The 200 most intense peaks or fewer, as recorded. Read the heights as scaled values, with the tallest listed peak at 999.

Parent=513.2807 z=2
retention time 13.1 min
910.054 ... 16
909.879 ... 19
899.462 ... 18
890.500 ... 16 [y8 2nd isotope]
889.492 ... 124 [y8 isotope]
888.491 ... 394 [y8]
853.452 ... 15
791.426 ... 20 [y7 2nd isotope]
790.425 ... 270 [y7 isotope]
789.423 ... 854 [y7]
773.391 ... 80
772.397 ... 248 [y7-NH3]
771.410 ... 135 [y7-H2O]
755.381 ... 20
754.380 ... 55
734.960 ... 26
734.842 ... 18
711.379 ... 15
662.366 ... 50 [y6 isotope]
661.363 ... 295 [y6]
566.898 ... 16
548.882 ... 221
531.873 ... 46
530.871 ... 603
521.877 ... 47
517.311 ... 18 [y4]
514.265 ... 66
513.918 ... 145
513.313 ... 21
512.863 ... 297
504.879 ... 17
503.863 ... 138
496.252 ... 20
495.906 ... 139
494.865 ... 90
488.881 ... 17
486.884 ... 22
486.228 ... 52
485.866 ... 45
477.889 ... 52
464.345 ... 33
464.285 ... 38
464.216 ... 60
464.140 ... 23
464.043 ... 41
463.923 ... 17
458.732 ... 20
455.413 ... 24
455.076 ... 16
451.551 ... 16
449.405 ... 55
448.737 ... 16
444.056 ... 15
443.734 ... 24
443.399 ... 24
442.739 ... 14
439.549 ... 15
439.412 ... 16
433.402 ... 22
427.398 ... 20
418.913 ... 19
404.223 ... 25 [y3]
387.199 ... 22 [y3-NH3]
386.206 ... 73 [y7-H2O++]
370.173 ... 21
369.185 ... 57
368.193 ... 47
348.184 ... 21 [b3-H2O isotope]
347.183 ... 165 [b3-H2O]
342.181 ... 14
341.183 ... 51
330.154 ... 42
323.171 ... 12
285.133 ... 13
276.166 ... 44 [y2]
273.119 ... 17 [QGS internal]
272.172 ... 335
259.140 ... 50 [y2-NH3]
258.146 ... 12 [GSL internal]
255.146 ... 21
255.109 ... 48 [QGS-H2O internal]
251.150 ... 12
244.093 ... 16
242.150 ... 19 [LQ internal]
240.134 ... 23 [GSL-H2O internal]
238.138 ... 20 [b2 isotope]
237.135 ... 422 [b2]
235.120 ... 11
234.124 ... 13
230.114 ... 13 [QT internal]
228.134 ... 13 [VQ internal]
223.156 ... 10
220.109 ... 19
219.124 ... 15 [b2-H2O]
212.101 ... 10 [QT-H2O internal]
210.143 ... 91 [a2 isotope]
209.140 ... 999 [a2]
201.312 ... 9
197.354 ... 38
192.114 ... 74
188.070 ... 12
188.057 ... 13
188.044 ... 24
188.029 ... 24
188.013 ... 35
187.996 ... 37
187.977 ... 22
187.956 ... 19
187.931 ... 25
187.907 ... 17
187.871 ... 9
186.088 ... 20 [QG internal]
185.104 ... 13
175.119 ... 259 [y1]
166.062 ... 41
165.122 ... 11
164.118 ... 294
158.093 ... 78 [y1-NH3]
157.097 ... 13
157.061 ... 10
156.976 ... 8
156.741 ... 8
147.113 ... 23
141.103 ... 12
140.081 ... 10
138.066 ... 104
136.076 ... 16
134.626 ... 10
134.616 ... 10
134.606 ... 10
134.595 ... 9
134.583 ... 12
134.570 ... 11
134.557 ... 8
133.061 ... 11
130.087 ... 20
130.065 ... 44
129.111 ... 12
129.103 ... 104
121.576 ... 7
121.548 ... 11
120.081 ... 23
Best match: HVQGSLQTR [very strong]
Molecular formula: C42H72N16O14
Precursor mass error: +5.3 ppm
Intensity explained: 51%
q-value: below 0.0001

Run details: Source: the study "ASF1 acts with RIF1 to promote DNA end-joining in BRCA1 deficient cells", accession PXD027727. Organism(s): Homo sapiens. Sample details: strain: HEK293T; material: cells; genotype: overexpression of SFB-tagged ASF1A; treatment: bait: SFB-ASF1A; extract: tandem affinity purification. Protease for the digest: trypsin. Measured on Q Exactive HF (HCD).